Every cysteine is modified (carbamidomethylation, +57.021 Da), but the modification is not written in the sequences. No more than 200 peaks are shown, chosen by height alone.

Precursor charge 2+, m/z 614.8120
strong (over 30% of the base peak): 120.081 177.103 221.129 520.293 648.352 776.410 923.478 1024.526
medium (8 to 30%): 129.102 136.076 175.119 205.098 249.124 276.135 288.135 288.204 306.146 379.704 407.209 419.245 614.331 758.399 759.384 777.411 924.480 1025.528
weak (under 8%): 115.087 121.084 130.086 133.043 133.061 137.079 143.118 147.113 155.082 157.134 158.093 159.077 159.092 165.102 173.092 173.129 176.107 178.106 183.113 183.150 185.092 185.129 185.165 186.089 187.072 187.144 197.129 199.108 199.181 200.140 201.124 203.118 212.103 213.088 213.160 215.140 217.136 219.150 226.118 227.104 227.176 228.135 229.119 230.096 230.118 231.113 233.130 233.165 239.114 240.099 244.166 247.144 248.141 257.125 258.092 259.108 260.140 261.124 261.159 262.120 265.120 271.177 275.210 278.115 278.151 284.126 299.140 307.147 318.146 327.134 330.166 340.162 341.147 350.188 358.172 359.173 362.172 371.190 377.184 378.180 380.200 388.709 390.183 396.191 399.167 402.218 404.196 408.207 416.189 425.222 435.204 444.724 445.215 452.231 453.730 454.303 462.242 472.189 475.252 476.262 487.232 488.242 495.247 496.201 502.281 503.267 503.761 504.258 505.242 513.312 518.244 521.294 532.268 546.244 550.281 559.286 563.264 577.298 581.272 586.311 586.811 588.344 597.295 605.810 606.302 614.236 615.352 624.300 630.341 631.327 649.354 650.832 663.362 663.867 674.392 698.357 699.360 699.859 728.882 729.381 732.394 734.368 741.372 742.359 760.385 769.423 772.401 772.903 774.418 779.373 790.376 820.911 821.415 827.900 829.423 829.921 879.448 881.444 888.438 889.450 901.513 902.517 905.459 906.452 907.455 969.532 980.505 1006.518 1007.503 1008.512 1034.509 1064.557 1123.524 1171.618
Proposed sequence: GFTFQQTMIR
Conf.: very strong, 99%
Elemental formula: C55H85N15O15S | Theoretical neutral mass: 1227.6070 Da | Mass error: +2.0 ppm | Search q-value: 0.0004 | Residues whose order the peaks leave open: G1-F2
Peak annotations:
120.081  Imm-F
121.084  Imm-F M+1
158.093  y1-17
175.119  y1
177.103  a2
178.106  a2 M+1
205.098  b2
221.129  FT-28 internal
231.113  FT-18 internal
248.141  FQ-28 internal
249.124  FT internal
257.125  QQ internal
271.177  y2-17
276.135  FQ internal
278.151  a3
288.135  b3-18
288.204  y2
306.146  b3
307.147  b3 M+1
340.162  QQT-18 internal
358.172  QQT internal
359.173  TFQ-18 internal
377.184  TFQ internal
378.180  FTF-18 internal
379.704  y6-18^2
380.200  y6-17^2
388.709  y6^2
396.191  FTF internal
402.218  y3-17
404.196  FQQ internal
419.245  y3
435.204  b4-18
453.730  y7-17^2
462.242  y7^2
502.281  y4-18
503.267  y4-17
503.761  y8-18^2
505.242  TFQQ internal
520.293  y4
521.294  y4 M+1
563.264  b5-18
577.298  y9-18^2
581.272  b5
605.810  parent-18^2
606.302  parent-17^2
630.341  y5-18
631.327  y5-17
648.352  y5
649.354  y5 M+1
758.399  y6-18
759.384  y6-17
760.385  y6-17 M+1
776.410  y6
777.411  y6 M+1
906.452  y7-17
907.455  y7-17 M+1
923.478  y7
924.480  y7 M+1
1006.518  y8-18
1007.503  y8-17
1008.512  y8-17 M+1
1024.526  y8
1025.528  y8 M+1

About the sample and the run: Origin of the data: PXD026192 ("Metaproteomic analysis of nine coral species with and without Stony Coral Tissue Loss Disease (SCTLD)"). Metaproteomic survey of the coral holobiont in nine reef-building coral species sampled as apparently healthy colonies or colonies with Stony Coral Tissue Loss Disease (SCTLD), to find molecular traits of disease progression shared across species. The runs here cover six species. Sample conditions: organism: Meandrina meandrites; material: coral nubbin (tissue with skeleton). Digest: trypsin. Instrument of acquisition: Orbitrap Fusion Lumos.